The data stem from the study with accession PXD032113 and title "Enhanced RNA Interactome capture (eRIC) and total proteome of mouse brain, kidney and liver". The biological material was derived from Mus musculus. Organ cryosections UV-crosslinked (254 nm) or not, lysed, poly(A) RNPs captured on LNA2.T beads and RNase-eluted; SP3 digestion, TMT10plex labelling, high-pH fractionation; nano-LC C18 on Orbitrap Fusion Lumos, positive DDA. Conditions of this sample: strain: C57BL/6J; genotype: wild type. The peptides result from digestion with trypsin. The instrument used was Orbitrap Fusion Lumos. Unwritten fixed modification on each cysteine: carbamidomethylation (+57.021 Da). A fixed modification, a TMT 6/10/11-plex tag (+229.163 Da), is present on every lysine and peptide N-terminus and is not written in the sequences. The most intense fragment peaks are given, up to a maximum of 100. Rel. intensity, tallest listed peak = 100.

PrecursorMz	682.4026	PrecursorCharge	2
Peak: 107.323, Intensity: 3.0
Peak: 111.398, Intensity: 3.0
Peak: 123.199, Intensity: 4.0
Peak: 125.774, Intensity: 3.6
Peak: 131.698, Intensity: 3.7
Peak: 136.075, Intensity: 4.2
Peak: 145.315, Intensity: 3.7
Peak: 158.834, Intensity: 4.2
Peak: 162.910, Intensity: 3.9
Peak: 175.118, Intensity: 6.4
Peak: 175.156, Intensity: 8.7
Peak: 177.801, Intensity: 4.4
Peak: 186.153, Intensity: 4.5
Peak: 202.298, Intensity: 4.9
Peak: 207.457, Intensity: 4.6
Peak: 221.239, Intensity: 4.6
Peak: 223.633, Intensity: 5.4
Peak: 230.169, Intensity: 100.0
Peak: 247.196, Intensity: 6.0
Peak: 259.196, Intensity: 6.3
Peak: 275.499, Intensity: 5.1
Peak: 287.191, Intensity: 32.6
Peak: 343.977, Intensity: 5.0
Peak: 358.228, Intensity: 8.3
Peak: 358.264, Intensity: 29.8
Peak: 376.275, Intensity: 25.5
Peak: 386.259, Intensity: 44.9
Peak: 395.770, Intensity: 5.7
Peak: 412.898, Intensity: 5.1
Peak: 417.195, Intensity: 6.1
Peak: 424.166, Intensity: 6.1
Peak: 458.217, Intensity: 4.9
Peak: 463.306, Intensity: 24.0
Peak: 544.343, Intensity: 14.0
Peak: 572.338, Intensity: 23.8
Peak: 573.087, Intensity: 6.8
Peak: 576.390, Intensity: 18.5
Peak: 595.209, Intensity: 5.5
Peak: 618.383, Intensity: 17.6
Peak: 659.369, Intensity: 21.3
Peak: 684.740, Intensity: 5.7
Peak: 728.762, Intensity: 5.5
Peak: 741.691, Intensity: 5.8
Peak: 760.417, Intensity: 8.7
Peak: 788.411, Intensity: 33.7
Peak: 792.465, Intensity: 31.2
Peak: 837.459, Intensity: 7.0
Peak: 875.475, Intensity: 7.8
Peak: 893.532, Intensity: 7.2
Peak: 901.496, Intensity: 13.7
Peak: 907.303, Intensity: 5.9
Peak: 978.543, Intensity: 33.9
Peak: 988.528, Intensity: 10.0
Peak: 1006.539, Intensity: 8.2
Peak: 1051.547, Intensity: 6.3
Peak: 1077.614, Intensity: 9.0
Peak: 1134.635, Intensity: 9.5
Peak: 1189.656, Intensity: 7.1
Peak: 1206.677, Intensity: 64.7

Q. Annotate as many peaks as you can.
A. 376.275 [y1]; 463.306 [y2]; 576.390 [y3]; 792.465 [y5]; 978.543 [y6]; 1077.614 [y7]; 287.191 [b1]; 386.259 [b2]; 572.338 [b3]; 659.369 [b4]; 788.411 [b5]; 901.496 [b6]; 988.528 [b7]; 259.196 [a1]; 358.264 [a2]; 544.343 [a3]; 760.417 [a5]; 417.195 [int. SELS]; 230.169 [tag ion]

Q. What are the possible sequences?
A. GVWSELSK, secure, 99%

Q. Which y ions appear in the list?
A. y1, y2, y3, y5, y6 and y7.

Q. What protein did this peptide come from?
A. Cytoplasmic dynein 1 heavy chain 1 (Dync1h1, Q9JHU4), residues 1329 to 1336.